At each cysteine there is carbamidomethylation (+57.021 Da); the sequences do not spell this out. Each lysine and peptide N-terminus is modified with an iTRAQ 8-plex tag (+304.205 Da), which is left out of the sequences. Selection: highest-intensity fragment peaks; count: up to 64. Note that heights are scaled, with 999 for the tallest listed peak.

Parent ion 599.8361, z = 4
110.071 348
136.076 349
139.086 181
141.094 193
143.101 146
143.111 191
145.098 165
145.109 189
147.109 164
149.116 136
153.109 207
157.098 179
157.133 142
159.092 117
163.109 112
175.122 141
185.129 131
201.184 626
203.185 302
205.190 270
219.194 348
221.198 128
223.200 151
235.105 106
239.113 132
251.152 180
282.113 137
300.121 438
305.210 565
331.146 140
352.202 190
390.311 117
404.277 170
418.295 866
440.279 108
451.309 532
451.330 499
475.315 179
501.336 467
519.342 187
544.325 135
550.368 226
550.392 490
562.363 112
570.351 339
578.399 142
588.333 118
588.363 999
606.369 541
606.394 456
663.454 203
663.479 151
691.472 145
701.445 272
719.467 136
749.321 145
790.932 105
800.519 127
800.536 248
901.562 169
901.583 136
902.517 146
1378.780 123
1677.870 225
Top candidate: LTSLPSDFCGLTHLVK
How sure: 0.99
Formula: C94[13C]14H178N26[15N]2O30S | Mass error: -10.1 ppm | Cleavages seen: 11 of 15 | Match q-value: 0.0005 | From protein: Leucine rich repeat containing 59 (LRRC59, A0ABI8ADK7) | Species: Felis catus | Order not shown by the fragments: S6-D7, F8-L11
Fragment annotation:
110.071 348 H immonium
136.076 349 unknown
139.086 181 unknown
141.094 193 unknown
143.101 146 unknown
143.111 191 unknown
145.098 165 unknown
145.109 189 unknown
147.109 164 unknown
149.116 136 unknown
153.109 207 unknown
157.098 179 unknown
157.133 142 unknown
159.092 117 unknown
163.109 112 unknown
175.122 141 unknown
185.129 131 unknown
201.184 626 unknown
203.185 302 unknown
205.190 270 unknown
219.194 348 unknown
221.198 128 unknown
223.200 151 unknown
235.105 106 unknown
239.113 132 unknown
251.152 180 unknown
282.113 137 internal-PSD-H2O
300.121 438 internal-PSD
305.210 565 unknown
331.146 140 internal-CGL
352.202 190 internal-LTH
390.311 117 a1
404.277 170 unknown
418.295 866 b1
440.279 108 unknown
451.309 532 unknown
451.330 499 y1
475.315 179 unknown
501.336 467 b2-H2O
519.342 187 b2
544.325 135 unknown
550.368 226 unknown
550.392 490 y2
562.363 112 unknown
570.351 339 unknown
578.399 142 unknown
588.333 118 unknown
588.363 999 b3-H2O
606.369 541 b3
606.394 456 unknown
663.454 203 unknown
663.479 151 y3
691.472 145 a4
701.445 272 b4-H2O
719.467 136 b4
749.321 145 unknown
790.932 105 y11(2+)
800.519 127 unknown
800.536 248 y4
901.562 169 unknown
901.583 136 y5
902.517 146 unknown
1378.780 123 y9
1677.870 225 y12

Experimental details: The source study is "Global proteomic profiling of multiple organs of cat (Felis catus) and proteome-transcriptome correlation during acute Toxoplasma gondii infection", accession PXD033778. Organism of origin: Felis catus. Enzyme used for proteolysis: trypsin. Run on TripleTOF 5600.